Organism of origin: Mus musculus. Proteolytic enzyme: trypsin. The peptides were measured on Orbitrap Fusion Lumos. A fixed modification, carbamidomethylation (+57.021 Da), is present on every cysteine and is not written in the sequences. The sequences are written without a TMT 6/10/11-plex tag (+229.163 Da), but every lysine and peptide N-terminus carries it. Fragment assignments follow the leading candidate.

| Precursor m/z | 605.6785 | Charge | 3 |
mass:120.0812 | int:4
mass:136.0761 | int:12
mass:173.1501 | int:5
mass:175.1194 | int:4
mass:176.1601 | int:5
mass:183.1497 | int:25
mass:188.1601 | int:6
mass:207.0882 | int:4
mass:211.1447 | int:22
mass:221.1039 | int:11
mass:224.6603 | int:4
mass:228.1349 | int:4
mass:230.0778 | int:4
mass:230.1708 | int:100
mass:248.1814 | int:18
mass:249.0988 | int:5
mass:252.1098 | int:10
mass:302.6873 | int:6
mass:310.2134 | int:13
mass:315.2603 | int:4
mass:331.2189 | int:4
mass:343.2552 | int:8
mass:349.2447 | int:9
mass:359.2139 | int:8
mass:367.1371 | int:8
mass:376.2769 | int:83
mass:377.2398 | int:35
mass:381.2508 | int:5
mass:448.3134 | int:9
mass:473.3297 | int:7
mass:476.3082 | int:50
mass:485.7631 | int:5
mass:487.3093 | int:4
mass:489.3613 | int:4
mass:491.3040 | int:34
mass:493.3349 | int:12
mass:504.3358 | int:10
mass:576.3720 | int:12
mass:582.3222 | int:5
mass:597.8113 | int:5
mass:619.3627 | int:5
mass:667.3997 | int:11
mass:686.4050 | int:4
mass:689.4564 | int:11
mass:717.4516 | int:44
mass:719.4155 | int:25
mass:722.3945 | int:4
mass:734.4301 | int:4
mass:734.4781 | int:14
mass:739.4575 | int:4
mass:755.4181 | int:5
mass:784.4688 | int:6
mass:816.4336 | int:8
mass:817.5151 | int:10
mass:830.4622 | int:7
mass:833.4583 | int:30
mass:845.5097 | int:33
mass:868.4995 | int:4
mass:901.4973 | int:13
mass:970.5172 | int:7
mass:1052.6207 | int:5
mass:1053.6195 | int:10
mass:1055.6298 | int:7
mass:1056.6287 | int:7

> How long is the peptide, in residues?
11 amino acid residues.

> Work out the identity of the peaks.
- 376.2769: y1
- 491.3040: y2
- 719.4155: y4
- 833.4583: y5
- 970.5172: y6
- 485.7631: y6^2
- 377.2398: b1
- 476.3082: b2
- 717.4516: b4
- 845.5097: b5
- 816.4336: y5-NH3
- 597.8113: b8-NH3^2
- 349.2447: a1
- 448.3134: a2
- 576.3720: a3
- 689.4564: a4
- 817.5151: a5
- 228.1349: int VQ
- 230.0778: int ND
- 252.1098: int HN
- 367.1371: int HND
- 120.0812: imm F
- 230.1708: cleaved tag

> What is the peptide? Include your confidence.
FVQLQHNDIDK (prob. 0.99)

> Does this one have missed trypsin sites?
No missed sites.

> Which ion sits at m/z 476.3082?
The signal at m/z 476.3082 corresponds to b2, namely the first 2 residues (FV), charge 1+.